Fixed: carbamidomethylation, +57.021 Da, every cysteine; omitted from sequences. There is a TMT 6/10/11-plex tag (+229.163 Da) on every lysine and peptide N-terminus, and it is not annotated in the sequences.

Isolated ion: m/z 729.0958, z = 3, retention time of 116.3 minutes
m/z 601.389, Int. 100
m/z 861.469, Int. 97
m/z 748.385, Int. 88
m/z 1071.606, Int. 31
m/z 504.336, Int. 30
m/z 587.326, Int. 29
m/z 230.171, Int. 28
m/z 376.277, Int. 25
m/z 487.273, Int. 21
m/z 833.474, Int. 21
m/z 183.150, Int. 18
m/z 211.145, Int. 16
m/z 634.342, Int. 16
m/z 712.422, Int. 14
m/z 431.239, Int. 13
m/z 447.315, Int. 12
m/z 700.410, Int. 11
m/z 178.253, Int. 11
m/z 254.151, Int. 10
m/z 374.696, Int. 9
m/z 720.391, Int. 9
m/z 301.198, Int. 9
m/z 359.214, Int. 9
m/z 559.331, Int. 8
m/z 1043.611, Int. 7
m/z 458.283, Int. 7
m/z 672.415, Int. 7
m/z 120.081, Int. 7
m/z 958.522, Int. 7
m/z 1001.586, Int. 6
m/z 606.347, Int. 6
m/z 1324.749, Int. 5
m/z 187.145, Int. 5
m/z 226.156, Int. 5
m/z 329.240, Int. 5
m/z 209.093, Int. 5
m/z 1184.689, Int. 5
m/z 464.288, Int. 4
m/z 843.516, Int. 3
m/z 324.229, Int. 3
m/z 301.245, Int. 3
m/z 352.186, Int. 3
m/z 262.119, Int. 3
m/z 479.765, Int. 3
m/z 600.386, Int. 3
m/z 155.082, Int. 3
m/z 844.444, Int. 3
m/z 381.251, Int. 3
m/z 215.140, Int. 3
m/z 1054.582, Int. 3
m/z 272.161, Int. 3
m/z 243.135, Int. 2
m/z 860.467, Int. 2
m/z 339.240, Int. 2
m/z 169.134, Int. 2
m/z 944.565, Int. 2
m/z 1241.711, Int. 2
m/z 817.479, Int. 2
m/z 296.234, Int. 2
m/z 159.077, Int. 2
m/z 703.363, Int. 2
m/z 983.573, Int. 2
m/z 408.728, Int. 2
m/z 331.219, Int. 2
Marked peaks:
601.389 y4
861.469 b5
748.385 b4
1071.606 b7
504.336 y3
230.171 tag ion
376.277 y1
487.273 b2
833.474 a5
183.150 internal-LP-CO
211.145 internal-LP
634.342 b3
712.422 y5-H2O
447.315 y2
254.151 internal-IGT-H2O
720.391 a4
301.198 y4²⁺
359.214 b1
1043.611 a7
120.081 immonium F
958.522 b6
1001.586 y8
606.347 a3
1324.749 b10-H2O
187.145 internal-TI-CO
1184.689 b8
843.516 y6
324.229 internal-LPL
262.119 internal-FN
155.082 internal-PG
844.444 b5-NH3
381.251 internal-PLIG
215.140 internal-TI
1054.582 b7-NH3
272.161 internal-IGT
243.135 internal-IE
944.565 y7
1241.711 b9
159.077 internal-GT
983.573 y8-H2O
331.219 a1
Hits:
1) EQFNLPLIGTIEPGAK - 99%
Mods: only the fixed ones | Chemical formula: C95[13C]8H167N21[15N]2O28 | Monoisotopic mass: 2184.2560 Da | Mass error: +4.4 ppm | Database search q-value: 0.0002 | Taxon: Desulfitobacterium hafniense | Precursor neutral mass: 2184.266 Da | Stretches of unproven order: I11-E12

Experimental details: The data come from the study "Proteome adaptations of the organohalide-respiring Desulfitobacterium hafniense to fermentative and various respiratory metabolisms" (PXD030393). The biological source of the sample is Desulfitobacterium hafniense DCB-2. Conditions of this sample: strain: DCB-2; material: cells; extract: OFF-Gel peptide fraction; fraction: 02. enzyme=trypsin. Mass spectrometer: Orbitrap Fusion Lumos. Fragmentation method: HCD.